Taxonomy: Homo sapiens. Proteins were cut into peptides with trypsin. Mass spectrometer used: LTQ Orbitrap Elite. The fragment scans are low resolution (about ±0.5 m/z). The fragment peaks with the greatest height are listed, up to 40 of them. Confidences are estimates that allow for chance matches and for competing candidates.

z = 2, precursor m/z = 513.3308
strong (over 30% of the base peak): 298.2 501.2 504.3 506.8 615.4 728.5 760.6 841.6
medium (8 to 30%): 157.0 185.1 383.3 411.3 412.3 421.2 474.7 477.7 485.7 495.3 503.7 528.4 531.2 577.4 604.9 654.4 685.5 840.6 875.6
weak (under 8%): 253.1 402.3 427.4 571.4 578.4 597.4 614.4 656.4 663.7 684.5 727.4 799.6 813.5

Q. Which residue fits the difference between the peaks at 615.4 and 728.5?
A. Subtraction gives 113.1, which matches the residue mass of leucine or isoleucine (L/I) (113.1).

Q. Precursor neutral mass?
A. Result 1024.647 Da; calc: (m/z − 1.00728) × 2.

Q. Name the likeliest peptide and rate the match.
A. ALLLSTYIK[+4.0251]
Confidence: 99%

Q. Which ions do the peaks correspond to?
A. {"a2": 157.0, "b2": 185.1, "b3": 298.2, "a4": 383.3, "b4": 411.3, "y3": 427.4, "parent-H2O 2+": 504.3, "y4": 528.4, "a6": 571.4, "y5-H2O": 597.4, "y5": 615.4, "y6": 728.5, "y7": 841.6, "b8": 875.6}

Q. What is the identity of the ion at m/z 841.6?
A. The signal at m/z 841.6 corresponds to y7, namely the last 7 residues (LLSTYIK), charge 1+.